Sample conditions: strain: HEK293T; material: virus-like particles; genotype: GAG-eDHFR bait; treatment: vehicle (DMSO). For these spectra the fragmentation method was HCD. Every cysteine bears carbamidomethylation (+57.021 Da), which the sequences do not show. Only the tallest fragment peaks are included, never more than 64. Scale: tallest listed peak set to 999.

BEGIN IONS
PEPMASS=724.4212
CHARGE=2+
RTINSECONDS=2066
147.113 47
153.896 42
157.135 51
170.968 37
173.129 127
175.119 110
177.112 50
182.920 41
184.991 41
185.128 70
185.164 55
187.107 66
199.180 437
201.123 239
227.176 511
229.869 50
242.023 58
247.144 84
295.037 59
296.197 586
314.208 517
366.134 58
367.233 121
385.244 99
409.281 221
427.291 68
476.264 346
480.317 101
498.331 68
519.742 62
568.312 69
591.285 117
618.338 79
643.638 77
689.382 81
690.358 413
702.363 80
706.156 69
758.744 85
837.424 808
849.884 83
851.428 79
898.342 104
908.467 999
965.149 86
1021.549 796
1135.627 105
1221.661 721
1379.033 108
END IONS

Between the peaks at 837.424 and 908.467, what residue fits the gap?
The peaks are 71.043 apart, matching alanine (A) with residue mass 71.037.

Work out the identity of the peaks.
157.135 [LA-CO internal]; 173.129 [LS-CO internal]; 175.119 [y1+]; 185.128 [LA internal]; 199.180 [a2+]; 201.123 [LS internal]; 227.176 [b2+]; 247.144 [FV internal]; 296.197 [b3-H2O+]; 314.208 [b3+]; 385.244 [SILA internal]; 409.281 [b4-H2O+]; 427.291 [b4+]; 476.264 [y4+]; 591.285 [y5+]; 690.358 [y6+]; 837.424 [y7+]; 908.467 [y8+]; 1021.549 [y9+]; 1221.661 [y11+]

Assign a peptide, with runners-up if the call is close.
LLSILAFVDMVAR
Match probability: 0.99

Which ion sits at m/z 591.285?
Ion y5+ is the peak at m/z 591.285: the last 5 residues (DMVAR), charge 1+.

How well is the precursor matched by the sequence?
m/z calculated: 724.4207. Resulting error: +0.7 ppm.